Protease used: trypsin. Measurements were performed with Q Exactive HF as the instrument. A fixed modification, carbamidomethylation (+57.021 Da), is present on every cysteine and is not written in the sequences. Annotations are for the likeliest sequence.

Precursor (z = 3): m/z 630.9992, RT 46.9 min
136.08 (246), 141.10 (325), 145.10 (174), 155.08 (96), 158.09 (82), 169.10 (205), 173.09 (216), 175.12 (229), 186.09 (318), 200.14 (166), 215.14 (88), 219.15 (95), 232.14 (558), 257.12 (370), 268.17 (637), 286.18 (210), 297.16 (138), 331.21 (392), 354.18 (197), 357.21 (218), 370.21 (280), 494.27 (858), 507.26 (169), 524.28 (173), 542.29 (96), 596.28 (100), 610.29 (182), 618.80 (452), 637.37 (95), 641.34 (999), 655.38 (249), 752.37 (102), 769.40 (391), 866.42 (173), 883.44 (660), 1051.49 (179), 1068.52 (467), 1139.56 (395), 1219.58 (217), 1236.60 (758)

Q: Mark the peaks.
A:
m/z 136.08: immonium Y
m/z 141.10: internal-PA-CO
m/z 145.10: a(2)
m/z 155.08: b(2)-H2O
m/z 158.09: y(1)-NH3
m/z 169.10: internal-PA
m/z 173.09: b(2)
m/z 175.12: y(1)
m/z 186.09: internal-AN
m/z 215.14: internal-TI
m/z 232.14: y(2)
m/z 257.12: internal-AAN
m/z 268.17: b(3)-H2O
m/z 286.18: b(3)
m/z 331.21: y(3)
m/z 354.18: internal-PAGQ
m/z 357.21: b(4)
m/z 370.21: internal-IAAN
m/z 494.27: y(4)
m/z 524.28: b(6)-H2O
m/z 542.29: b(6)
m/z 596.28: internal-PAGQNQ
m/z 610.29: y(11)-NH3^2
m/z 618.80: y(11)^2
m/z 637.37: b(7)-H2O
m/z 641.34: y(5)
m/z 655.38: b(7)
m/z 752.37: y(6)-NH3
m/z 769.40: y(6)
m/z 866.42: y(7)-NH3
m/z 883.44: y(7)
m/z 1051.49: y(9)-NH3
m/z 1068.52: y(9)
m/z 1139.56: y(10)
m/z 1219.58: y(11)-NH3
m/z 1236.60: y(11)

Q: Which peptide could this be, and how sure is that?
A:
1. ATIAANLPAGQNQFYVGR	near certain, 99%